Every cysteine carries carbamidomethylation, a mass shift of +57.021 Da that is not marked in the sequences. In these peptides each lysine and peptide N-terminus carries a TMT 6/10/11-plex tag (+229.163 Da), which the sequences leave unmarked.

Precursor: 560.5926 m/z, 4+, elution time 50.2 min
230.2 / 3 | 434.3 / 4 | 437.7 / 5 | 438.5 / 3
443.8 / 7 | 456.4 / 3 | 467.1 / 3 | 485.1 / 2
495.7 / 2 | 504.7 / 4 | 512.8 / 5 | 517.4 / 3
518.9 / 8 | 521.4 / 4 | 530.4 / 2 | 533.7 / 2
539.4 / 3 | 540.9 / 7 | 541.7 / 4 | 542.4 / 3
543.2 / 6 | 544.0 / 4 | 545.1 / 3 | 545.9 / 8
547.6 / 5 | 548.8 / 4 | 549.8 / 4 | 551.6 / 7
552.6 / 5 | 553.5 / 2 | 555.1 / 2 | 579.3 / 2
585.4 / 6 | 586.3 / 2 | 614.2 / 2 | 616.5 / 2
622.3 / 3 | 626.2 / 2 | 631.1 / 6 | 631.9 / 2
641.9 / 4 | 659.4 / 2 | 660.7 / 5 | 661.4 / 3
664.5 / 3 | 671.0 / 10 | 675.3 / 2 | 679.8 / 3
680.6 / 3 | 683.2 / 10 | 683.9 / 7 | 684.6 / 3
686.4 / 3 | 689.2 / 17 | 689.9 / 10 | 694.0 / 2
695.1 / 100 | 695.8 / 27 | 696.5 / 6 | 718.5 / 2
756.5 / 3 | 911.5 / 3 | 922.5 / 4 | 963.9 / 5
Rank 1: STVKPKPQLSHSSR, probability 95%
Monoisotopic mass: 2238.3417 Da
Intensity explained: 8%
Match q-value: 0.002
From protein: E3 ubiquitin-protein ligase RBBP6 (RBBP6, Q7Z6E9)
Measured neutral mass: 2238.341 Da
Residues whose order the peaks leave open: S1-V3, K4-Q8, L9-S13
What each peak is:
517.4 b3
683.2 y10^2 or b13-H2O^3
686.4 y6
689.2 b13^3

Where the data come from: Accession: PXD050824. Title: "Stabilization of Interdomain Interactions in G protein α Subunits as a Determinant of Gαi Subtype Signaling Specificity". The sample under study is from Homo sapiens. The protease here was trypsin. Mass spectrometer: Orbitrap Fusion. Fragmentation method: CID. Fragment masses are of low resolution, good to about 0.5 m/z.